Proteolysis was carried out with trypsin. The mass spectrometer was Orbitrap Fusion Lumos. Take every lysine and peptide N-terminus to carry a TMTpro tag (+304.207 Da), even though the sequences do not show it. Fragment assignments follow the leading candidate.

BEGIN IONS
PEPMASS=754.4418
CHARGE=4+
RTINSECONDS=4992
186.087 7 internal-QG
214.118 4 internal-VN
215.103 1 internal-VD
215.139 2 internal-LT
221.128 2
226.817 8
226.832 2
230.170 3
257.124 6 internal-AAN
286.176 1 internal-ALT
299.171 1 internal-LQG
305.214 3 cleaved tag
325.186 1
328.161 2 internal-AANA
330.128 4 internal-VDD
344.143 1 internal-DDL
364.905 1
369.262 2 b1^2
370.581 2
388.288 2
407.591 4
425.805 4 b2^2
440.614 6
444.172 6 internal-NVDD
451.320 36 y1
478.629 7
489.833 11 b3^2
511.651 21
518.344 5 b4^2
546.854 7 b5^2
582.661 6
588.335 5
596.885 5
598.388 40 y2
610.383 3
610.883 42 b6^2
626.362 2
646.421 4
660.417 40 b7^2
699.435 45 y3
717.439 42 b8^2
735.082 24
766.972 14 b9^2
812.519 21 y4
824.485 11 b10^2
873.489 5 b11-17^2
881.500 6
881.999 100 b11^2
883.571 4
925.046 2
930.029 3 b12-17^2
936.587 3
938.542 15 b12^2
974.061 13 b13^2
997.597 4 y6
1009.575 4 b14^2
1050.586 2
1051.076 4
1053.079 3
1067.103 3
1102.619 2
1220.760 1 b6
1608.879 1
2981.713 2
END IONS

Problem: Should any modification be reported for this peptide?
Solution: No, none to report.

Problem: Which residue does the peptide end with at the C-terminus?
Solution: K = lysine.

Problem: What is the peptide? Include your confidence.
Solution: KLQGGQVNVDDLAANALTFK - very strong

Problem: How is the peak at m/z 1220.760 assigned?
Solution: Ion: b6. m/z: 1220.760. Corresponds to the first 6 residues (KLQGGQ), charge 1+.